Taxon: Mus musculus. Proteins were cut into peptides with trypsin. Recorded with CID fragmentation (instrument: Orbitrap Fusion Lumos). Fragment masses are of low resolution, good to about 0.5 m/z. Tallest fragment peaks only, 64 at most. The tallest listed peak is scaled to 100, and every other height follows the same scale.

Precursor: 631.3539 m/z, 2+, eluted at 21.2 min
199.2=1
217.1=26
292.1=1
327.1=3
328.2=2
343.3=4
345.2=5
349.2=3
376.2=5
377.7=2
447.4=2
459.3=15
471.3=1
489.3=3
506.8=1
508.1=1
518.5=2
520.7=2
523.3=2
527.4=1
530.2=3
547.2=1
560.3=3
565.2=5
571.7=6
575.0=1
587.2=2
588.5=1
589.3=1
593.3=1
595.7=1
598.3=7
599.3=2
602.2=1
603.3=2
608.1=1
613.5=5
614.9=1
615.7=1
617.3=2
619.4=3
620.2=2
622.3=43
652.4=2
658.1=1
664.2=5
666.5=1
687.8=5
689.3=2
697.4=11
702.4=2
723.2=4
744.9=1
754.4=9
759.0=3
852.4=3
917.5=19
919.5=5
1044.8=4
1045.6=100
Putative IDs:
1. [+229.1629]-IPSAVGYQPT	99%
PTMs: a TMT 6/10/11-plex tag on the N-terminus | Molecular formula: C55[13C]4H93N12[15N]O17 | Calculated monoisotopic mass: 1260.6917 Da | Error: +1.2 ppm | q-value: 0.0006 | From protein: ATP synthase F(1) complex catalytic subunit beta, mitochondrial (Atp5f1b, P56480) | Peptide ends: one end was not made by the enzyme | Order not shown by the fragments: P2-A4, P9-T10
Interpreted peaks:
199.2=1 none
217.1=26 y2
292.1=1 none
327.1=3 y3-H2O
328.2=2 none
343.3=4 b1
345.2=5 y3
349.2=3 none
376.2=5 none
377.7=2 none
447.4=2 none
459.3=15 none
471.3=1 none
489.3=3 none
506.8=1 none
508.1=1 none
518.5=2 none
520.7=2 none
523.3=2 none
527.4=1 none
530.2=3 none
547.2=1 none
560.3=3 none
565.2=5 y5
571.7=6 none
575.0=1 none
587.2=2 none
588.5=1 none
589.3=1 none
593.3=1 none
595.7=1 none
598.3=7 b4
599.3=2 b4 isotope
602.2=1 none
603.3=2 none
608.1=1 none
613.5=5 none
614.9=1 none
615.7=1 none
617.3=2 none
619.4=3 none
620.2=2 none
622.3=43 precursor-H2O^2+
652.4=2 none
658.1=1 none
664.2=5 y6
666.5=1 none
687.8=5 none
689.3=2 none
697.4=11 b5
702.4=2 none
723.2=4 none
744.9=1 none
754.4=9 b6
759.0=3 none
852.4=3 none
917.5=19 b7
919.5=5 y9
1044.8=4 none
1045.6=100 b8